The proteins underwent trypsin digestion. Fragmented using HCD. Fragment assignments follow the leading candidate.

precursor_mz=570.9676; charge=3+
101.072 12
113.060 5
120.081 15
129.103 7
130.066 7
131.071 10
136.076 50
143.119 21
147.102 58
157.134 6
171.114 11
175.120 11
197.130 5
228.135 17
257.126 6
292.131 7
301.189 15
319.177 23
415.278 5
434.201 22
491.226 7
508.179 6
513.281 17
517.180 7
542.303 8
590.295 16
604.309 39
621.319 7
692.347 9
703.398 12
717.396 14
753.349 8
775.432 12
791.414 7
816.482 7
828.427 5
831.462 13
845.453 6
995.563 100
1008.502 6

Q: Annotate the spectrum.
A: 175.120 = y1 | 319.177 = y3 | 434.201 = y4 | 604.309 = y6 | 717.396 = y7 | 845.453 = y8 | 1008.502 = y9 | 171.114 = b2 | 590.295 = b6 | 828.427 = y8-NH3 | 143.119 = a2 | 257.126 = int NAA | 101.072 = Q immonium | 136.076 = Y immonium

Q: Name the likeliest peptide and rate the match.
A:
  GLNAAYIYQIGLN[Deamidated]GSR 99%

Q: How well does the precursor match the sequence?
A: The expected m/z is 570.9652, making the error +4.3 ppm.